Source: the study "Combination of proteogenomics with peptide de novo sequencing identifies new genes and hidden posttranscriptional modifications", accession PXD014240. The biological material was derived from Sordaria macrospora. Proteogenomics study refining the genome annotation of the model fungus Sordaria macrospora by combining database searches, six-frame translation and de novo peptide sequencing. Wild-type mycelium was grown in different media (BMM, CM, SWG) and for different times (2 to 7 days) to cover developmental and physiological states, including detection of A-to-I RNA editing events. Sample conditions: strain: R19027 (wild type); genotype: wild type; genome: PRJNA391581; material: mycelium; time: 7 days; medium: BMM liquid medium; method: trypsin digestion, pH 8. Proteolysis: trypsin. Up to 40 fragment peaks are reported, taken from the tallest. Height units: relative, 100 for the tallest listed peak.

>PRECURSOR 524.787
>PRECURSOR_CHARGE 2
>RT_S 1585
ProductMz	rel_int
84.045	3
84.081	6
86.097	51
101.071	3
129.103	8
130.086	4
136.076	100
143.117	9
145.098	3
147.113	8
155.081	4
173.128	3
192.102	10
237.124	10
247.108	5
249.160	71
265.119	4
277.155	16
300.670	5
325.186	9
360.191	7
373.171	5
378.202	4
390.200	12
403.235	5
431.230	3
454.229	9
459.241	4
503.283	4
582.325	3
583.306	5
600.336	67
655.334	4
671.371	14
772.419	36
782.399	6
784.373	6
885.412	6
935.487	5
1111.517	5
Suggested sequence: LYTAPLNEK - 0.99
Modified residues: none; Molecular formula: C48H77N11O15; Monoisotopic mass: 1047.5601 Da; Bonds covered: 7 of 8; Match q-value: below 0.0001; Protein match: Methyltransferase (SMACR_09788, A0A8S8ZBT3); Location: 127-135; Neutral mass: 1047.559 Da
Annotation: 136.076: Imm-Y | 249.160: a2+ | 600.336: y5+ | 86.097: Imm-L/I | 772.419: y7+ | 277.155: b2+ | 671.371: y6+ | 390.200: y3+ | 237.124: YT-CO internal | 325.186: PLN internal | 454.229: PLNE internal | 147.113: y1+ | 129.103: y1-H2O+ | 360.191: b3-H2O+ | 84.081: Imm-K-NH3 | 300.670: y5++ | 247.108: YT-H2O internal | 373.171: y3-NH3+ | 583.306: y5-NH3+ | 935.487: y8+ | 378.202: b3+ | 265.119: YT internal | 459.241: y8-H2O++ | 130.086: y1-NH3+ | 503.283: y4+ | 431.230: b4-H2O+ | 582.325: y5-H2O+ | 84.045: Imm-E-H2O